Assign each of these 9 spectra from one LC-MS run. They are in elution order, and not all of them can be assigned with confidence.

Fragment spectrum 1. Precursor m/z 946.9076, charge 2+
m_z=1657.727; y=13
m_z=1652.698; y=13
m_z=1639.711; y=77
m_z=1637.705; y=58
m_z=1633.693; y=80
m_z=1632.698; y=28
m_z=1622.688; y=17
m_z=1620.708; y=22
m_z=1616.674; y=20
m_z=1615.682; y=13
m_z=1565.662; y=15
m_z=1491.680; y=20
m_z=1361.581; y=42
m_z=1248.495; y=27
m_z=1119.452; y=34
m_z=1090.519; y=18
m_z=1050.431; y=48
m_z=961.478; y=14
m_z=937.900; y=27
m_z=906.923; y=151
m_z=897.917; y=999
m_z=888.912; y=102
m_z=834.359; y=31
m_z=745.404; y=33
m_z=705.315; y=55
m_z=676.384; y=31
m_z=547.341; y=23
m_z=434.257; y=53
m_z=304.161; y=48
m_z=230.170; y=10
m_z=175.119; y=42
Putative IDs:
1) [TMTpro]-ELES[Phospho]SEEGGSAEER | 0.95
Theoretical neutral mass: 1891.8009 Da
Explained intensity: 72%
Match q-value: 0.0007
Source protein: Protein Njmu-R1 (C17orf75, Q9HAS0)
Organism: Homo sapiens
Observed mass: 1891.801 Da
Peak annotations:
175.119  y1
304.161  y2
434.257  b1
547.341  b2
676.384  b3
705.315  y7
745.404  b4-98
834.359  y8
897.917  parent-98^2+
937.900  parent-18^2+
961.478  b6-98
1050.431  y10
1090.519  b7-98
1119.452  y11-98
1248.495  y12-98
1361.581  y13-98
1491.680  b12-98
1620.708  b13-98

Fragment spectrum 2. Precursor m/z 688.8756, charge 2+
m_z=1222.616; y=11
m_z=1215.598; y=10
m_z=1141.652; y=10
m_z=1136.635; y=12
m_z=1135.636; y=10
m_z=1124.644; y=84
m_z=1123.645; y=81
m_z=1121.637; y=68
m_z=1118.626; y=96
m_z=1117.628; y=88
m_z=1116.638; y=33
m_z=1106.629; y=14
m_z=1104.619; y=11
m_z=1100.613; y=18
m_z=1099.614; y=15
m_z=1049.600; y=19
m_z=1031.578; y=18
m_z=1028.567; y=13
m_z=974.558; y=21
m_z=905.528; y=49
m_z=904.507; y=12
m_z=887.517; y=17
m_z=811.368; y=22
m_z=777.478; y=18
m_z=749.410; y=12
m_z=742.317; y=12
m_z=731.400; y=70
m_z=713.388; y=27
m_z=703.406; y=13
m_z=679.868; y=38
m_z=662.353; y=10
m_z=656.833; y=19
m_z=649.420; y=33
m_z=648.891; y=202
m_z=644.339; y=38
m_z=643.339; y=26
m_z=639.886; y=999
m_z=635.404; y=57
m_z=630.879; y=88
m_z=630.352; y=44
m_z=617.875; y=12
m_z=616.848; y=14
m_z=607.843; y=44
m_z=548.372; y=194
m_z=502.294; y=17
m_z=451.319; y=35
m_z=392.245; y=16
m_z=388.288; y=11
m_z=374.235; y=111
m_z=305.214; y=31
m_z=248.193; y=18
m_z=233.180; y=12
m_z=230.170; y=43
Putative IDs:
1) [TMTpro]-S[Phospho]GAQTPK[TMTpro] | 0.99
Theoretical neutral mass: 1375.7358 Da
Explained intensity: 52%
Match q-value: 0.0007
Source protein: Adenomatous polyposis coli protein (APC, P25054)
Organism: Homo sapiens
Observed mass: 1375.737 Da
Peak annotations:
305.214  whole tag
451.319  y1
502.294  b3-98
548.372  y2
630.352  b4-98
639.886  parent-98^2+
649.420  y3
679.868  parent-18^2+
731.400  b5-98
777.478  y4
811.368  b5-18
905.528  y6

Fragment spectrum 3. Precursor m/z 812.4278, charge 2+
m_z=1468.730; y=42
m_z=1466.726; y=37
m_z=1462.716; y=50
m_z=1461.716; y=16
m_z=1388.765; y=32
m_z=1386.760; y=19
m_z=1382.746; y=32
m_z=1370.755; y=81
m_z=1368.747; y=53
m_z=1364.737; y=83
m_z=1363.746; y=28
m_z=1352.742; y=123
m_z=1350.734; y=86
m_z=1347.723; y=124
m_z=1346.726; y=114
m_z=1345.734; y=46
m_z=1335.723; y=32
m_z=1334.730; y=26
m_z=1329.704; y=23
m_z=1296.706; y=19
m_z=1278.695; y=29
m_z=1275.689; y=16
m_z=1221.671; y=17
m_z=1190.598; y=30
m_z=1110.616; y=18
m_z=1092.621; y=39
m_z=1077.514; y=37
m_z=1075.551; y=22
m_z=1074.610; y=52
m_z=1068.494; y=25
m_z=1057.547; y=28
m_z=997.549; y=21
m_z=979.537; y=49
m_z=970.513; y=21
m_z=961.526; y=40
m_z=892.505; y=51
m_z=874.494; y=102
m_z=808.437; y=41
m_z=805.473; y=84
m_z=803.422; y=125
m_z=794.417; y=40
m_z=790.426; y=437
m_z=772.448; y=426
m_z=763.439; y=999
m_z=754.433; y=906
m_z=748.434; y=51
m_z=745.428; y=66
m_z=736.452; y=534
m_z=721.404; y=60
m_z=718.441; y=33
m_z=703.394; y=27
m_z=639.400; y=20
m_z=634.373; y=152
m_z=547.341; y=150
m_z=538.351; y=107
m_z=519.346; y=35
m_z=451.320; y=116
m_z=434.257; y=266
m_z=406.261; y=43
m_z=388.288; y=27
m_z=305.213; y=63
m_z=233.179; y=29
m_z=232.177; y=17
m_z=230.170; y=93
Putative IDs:
1) [TMTpro]-EISSS[Phospho]PTSK[TMTpro] | 0.99
Theoretical neutral mass: 1622.8414 Da
Explained intensity: 53%
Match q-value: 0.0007
Source protein: Serine/arginine repetitive matrix protein 2 (SRRM2, Q9UQ35)
Organism: Homo sapiens
Observed mass: 1622.841 Da
Peak annotations:
305.213  whole tag
406.261  a1
434.257  b1
451.320  y1
519.346  a2
538.351  y2
547.341  b2
634.373  b3
639.400  y3
703.394  b4-18
718.441  y4-18
721.404  b4
736.452  y4
763.439  parent-98^2+
790.426  b5-98
803.422  parent-18^2+
805.473  y5-98
892.505  y6-98
979.537  y7-98
1068.494  b7-18
1075.551  b8-98
1077.514  y7
1092.621  y8-98
1190.598  y8

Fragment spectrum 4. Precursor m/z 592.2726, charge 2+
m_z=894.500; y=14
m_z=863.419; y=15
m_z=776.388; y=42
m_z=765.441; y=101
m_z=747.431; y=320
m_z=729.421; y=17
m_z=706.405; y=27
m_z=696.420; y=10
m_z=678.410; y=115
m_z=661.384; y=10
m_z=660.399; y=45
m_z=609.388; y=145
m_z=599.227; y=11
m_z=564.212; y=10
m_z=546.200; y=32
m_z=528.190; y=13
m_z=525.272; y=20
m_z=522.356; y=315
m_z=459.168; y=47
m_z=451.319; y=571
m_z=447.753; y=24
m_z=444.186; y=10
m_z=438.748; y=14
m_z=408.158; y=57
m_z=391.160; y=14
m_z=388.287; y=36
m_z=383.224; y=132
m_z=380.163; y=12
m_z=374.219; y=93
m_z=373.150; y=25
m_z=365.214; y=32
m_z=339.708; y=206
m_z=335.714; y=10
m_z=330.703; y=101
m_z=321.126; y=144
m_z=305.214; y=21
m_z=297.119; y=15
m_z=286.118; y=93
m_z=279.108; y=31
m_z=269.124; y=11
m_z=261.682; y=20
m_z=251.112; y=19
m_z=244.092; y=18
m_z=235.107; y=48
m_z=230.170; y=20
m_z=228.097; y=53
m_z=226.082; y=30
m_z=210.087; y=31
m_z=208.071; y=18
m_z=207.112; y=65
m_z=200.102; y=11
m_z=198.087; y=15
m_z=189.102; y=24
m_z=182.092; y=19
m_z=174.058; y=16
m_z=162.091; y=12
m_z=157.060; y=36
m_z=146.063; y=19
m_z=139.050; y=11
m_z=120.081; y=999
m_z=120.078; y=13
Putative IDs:
1) [Acetyl]-MFSS[Phospho]SAK[TMTpro] | 0.98
Theoretical neutral mass: 1182.5317 Da
Explained intensity: 68%
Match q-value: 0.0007
Source protein: Small ribosomal subunit protein eS7 (RPS7, P62081)
Organism: Homo sapiens
Observed mass: 1182.531 Da
Peak annotations:
120.081  imm. F
146.063  a1
174.058  b1
207.112  internal FS-28
235.107  internal FS
305.214  whole tag
321.126  b2
339.708  y4-98^2+
380.163  a3
383.224  y5-98^2+
408.158  b3
451.319  y1
522.356  y2
564.212  b5-98
609.388  y3
678.410  y4-98
765.441  y5-98
776.388  y4
863.419  y5

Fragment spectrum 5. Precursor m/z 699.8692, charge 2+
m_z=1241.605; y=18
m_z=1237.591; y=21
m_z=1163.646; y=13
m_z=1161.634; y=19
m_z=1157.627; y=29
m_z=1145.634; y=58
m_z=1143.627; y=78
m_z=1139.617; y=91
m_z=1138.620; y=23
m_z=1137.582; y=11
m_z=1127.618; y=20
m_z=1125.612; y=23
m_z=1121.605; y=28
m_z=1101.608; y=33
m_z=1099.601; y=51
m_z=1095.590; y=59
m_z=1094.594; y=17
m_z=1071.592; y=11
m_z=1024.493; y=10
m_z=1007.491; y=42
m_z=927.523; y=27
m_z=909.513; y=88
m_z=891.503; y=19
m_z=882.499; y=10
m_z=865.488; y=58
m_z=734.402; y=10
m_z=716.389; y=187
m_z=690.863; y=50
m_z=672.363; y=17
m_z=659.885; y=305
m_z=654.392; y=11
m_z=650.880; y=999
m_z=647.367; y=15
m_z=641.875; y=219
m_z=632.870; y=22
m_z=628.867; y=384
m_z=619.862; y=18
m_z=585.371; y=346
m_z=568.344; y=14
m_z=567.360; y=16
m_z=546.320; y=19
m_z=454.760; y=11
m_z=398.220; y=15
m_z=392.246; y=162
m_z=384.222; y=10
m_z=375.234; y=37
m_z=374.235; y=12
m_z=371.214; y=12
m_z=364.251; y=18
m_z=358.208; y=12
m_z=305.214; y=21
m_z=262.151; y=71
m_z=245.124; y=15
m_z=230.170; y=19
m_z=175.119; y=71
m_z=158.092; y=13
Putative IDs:
1) [TMTpro]-SPGTS[Phospho]PLLSR | 0.99
Theoretical neutral mass: 1397.7240 Da
Explained intensity: 56%
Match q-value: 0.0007
Source protein: La-related protein 6 (LARP6, Q9BRS8)
Organism: Homo sapiens
Observed mass: 1397.724 Da
Peak annotations:
158.092  y1-17
175.119  y1
245.124  y2-17
262.151  y2
305.214  whole tag
358.208  y3-17
364.251  a1
375.234  y3
392.246  b1
546.320  b3
567.360  y5-18
568.344  y5-17
585.371  y5
647.367  b4
650.880  parent-98^2+
654.392  y6-98
690.863  parent-18^2+
716.389  b5-98
909.513  y9-98
1007.491  y9
1024.493  b7
1137.582  b8

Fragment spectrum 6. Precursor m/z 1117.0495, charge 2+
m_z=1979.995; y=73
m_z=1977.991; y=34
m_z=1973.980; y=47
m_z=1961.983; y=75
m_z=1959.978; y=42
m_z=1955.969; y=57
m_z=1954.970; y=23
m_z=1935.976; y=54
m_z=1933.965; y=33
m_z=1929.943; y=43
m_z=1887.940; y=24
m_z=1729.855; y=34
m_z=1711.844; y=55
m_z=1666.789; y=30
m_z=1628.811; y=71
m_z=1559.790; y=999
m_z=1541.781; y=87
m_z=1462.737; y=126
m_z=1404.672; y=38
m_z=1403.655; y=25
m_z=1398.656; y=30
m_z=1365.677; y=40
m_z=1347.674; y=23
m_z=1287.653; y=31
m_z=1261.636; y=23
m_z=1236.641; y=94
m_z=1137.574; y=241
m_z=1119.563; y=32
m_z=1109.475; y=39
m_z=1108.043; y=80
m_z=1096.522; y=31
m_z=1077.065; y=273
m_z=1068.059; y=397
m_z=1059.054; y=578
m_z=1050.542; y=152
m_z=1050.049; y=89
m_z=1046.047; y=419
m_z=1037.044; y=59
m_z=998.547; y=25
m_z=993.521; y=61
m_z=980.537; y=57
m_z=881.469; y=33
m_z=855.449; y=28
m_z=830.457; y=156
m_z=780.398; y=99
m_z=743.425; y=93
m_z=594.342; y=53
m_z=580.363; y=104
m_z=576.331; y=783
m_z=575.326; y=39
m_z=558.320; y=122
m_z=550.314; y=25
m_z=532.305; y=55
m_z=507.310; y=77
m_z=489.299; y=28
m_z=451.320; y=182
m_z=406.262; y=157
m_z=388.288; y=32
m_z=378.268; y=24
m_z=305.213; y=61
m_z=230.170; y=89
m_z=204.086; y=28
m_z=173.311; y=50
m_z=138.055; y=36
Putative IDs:
1) [TMTpro]-TTS[Phospho]PPEVSGYSYEK[TMTpro] | 0.99
Theoretical neutral mass: 2232.0848 Da
Explained intensity: 60%
Source protein: Microtubule-associated protein 1B (MAP1B, P46821)
Organism: Homo sapiens
Observed mass: 2232.084 Da
Peak annotations:
305.213  whole tag
378.268  a1
406.262  b1
451.320  y1
489.299  b2-18
507.310  b2
576.331  b3-98
580.363  y2
743.425  y3
780.398  y11^2+
830.457  y4
993.521  y5
998.547  b7-98
1050.542  y6
1068.059  parent-98^2+
1096.522  b7
1108.043  parent-18^2+
1119.563  y7-18
1137.574  y7
1236.641  y8
1347.674  y9-18
1365.677  y9
1462.737  y10
1541.781  y11-18
1559.790  y11
1628.811  y12-98
1729.855  y13-98

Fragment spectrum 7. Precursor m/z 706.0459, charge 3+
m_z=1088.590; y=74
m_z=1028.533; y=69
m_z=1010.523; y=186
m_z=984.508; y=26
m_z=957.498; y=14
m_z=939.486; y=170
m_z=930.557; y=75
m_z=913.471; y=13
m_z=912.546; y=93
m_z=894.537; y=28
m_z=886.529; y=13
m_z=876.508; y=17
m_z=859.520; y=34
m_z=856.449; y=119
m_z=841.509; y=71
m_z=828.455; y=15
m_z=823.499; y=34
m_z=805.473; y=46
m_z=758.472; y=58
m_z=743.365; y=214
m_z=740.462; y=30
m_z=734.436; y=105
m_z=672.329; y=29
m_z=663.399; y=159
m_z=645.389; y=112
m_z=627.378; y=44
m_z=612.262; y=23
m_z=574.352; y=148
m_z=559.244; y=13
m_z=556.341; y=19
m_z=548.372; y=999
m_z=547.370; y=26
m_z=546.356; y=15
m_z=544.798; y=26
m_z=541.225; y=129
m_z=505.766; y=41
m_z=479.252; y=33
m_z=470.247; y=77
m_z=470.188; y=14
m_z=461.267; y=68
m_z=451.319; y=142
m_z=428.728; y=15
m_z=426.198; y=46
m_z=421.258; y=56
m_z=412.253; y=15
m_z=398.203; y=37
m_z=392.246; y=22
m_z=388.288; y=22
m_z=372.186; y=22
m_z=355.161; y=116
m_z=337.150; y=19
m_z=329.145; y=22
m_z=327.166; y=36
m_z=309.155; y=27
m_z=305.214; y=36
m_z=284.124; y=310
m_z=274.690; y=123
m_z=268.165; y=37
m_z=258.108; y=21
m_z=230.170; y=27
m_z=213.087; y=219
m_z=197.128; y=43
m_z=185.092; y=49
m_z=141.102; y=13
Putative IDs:
1) [TMTpro]-SS[Phospho]IALTAPDAAADPK[TMTpro] | 0.95
Theoretical neutral mass: 2115.1110 Da
Explained intensity: 80%
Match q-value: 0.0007
Source protein: AT-rich interactive domain-containing protein 1B (ARID1B, Q8NFD5)
Organism: Homo sapiens
Observed mass: 2115.116 Da
Peak annotations:
185.092  internal PD-28
213.087  internal PD
258.108  internal DAA
274.690  y2^2+
284.124  internal APD
305.214  whole tag
329.145  internal DAAA
355.161  internal APDA
392.246  b1
426.198  internal PDAAA
451.319  y1
461.267  b2-98
541.225  internal PDAAAD
544.798  y8^2+
548.372  y2
559.244  b2
574.352  b3-98
645.389  b4-98
663.399  y3
672.329  b3
734.436  y4
743.365  b4
758.472  b5-98
805.473  y5
828.455  a5
856.449  b5
859.520  b6-98
876.508  y6
930.557  b7-98
939.486  b6-18
957.498  b6
1010.523  b7-18
1028.533  b7
1088.590  y8

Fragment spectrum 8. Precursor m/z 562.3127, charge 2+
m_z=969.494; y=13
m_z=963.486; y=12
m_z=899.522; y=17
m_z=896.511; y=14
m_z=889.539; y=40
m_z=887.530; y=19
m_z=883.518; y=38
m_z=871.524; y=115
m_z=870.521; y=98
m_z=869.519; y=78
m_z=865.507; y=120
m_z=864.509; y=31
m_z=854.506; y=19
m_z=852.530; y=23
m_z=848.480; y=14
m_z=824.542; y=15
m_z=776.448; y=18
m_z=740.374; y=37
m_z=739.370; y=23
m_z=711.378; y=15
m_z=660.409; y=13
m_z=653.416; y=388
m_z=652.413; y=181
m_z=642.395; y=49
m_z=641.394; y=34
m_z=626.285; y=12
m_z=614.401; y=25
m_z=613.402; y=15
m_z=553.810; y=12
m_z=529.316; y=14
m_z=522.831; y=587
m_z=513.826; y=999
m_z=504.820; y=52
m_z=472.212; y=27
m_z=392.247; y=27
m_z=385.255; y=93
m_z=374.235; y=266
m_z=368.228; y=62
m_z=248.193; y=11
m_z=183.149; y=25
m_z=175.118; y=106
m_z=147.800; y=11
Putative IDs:
1) [TMTpro]-S[Phospho]PGLPIR | 0.80
2) [TMTpro]-S[Phospho]PGLPLR | 0.10
The sequence fits with Ile and with Leu.
Observed mass: 1122.611 Da
Peak annotations for the leading candidate:
175.118  y1
368.228  y3-17
385.255  y3
472.212  b1
626.285  b3
641.394  b4-98
652.413  y6
711.378  a4
739.370  b4

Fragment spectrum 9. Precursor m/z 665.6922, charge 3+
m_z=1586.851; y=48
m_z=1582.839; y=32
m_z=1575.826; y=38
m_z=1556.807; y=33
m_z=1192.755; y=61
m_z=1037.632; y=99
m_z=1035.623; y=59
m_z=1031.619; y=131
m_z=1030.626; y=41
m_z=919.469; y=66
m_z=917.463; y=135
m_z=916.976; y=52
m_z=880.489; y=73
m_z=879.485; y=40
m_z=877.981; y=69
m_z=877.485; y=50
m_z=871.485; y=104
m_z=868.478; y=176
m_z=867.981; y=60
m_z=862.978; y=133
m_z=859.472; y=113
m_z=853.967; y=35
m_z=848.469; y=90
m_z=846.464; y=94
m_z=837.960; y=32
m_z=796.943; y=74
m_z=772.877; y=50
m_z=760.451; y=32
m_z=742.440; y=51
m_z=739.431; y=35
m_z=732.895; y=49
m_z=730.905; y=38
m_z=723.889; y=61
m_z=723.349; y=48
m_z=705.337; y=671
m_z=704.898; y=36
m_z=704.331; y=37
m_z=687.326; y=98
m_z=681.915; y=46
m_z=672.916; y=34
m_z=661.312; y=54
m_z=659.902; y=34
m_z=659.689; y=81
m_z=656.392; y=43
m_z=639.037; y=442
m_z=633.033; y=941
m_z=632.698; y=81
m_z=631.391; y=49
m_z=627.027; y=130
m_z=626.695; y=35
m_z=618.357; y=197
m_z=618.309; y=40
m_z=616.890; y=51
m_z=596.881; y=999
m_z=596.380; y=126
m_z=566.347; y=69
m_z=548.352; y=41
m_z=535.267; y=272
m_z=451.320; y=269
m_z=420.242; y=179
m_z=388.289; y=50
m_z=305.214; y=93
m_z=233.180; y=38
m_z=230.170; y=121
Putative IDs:
1) [TMTpro]-DDTS[Phospho]PPK[TMTpro]DK[TMTpro] | 0.98
Theoretical neutral mass: 1994.0543 Da
Explained intensity: 53%
Source protein: Rho GTPase-activating protein 21 (ARHGAP21, Q5T5U3)
Organism: Homo sapiens
Observed mass: 1994.055 Da
Peak annotations:
305.214  whole tag
420.242  b1
451.320  y1
535.267  b2
548.352  y4^2+
566.347  y2
596.881  y5^2+
618.309  b3-18
631.391  y6-98^2+
633.033  parent-98^3+
659.689  parent-18^3+
681.915  y7-98^2+
705.337  b4-98
723.889  b8-98^2+
730.905  y7^2+
739.431  y8-98^2+
742.440  internal PPK[TMTpro]D
772.877  b8^2+
1192.755  y5
1575.826  y8

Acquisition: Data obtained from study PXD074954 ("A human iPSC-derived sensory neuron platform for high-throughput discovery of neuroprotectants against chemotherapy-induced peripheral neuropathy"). The sample comes from Homo sapiens. The study builds a human iPSC-derived sensory neuron model of paclitaxel-induced axon degeneration and screens kinase inhibitors for neuroprotection, identifying STE20 kinases (MAP4K4, MINK1, TNIK) as targets. This dataset holds the 24 high-pH reversed-phase fractions of one TMTpro 18plex phosphoproteome multiplex, in which the compared conditions are mixed within each run. Conditions of this sample: run type: fraction series; extract: Fe-NTA phosphopeptide enrichment; fraction: 6. Digestion was done with trypsin. The spectra come from Orbitrap Ascend, and fragmentation was by HCD.